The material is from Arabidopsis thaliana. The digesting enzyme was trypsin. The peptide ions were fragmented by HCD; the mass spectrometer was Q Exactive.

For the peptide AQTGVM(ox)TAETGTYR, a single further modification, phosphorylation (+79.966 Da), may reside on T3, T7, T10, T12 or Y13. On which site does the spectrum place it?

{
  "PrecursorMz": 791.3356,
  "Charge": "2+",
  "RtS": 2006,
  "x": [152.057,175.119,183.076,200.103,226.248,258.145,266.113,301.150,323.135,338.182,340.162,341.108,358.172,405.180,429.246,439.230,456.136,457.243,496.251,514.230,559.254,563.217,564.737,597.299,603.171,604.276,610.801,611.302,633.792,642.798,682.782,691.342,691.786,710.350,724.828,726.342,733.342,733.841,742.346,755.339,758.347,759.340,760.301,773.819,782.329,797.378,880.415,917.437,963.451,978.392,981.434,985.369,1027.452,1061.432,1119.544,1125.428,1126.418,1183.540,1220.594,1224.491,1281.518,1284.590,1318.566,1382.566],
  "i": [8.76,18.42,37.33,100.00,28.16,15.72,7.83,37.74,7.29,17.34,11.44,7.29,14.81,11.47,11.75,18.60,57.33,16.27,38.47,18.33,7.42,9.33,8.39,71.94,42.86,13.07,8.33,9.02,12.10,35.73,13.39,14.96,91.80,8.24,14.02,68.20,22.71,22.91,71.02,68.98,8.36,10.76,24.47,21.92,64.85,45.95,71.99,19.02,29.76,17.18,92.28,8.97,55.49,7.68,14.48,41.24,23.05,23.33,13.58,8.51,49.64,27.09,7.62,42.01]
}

The modification is located at T7, i.e. AQTGVM(ox)T(ph)AETGTYR. A modification at T7 accounts for y5 at 597.299, y6 at 726.342 and y7 at 797.378, whereas one at T10 does not. The ions b3 at 301.150, y8 at 978.392 and y11 at 1281.518 fit T7 and not T3. ion(s): y5 at 597.299, y6 at 726.342 and y7 at 797.378 | fits: T7 | does not fit: T12.

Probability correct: 99%
Annotated peaks: 175.119 -> y1, 183.076 -> b2-NH3, 200.103 -> b2, 258.145 -> internal-TGV, 301.150 -> b3, 338.182 -> y2, 340.162 -> b4-H2O, 358.172 -> b4, 405.180 -> internal-TGVM(ox), 429.246 -> a5, 439.230 -> y3, 457.243 -> b5, 496.251 -> y4, 514.230 -> y9-H3PO4²⁺, 563.217 -> y9²⁺, 597.299 -> y5, 604.276 -> b6, 642.798 -> y12-H3PO4²⁺, 682.782 -> y12-H2O²⁺, 691.786 -> y12²⁺, 726.342 -> y6, 742.346 -> prec-H3PO4²⁺, 758.347 -> b8-H3PO4, 759.340 -> prec-CH4SO²⁺, 782.329 -> prec-H2O²⁺, 797.378 -> y7, 880.415 -> y8-H3PO4, 978.392 -> y8, 985.369 -> b9, 1027.452 -> y9-H3PO4, 1061.432 -> y9-CH4SO, 1125.428 -> y9, 1126.418 -> b11-NH3, 1183.540 -> y11-H3PO4, 1224.491 -> y10, 1281.518 -> y11, 1284.590 -> y12-H3PO4, 1318.566 -> y12-CH4SO, 1382.566 -> y12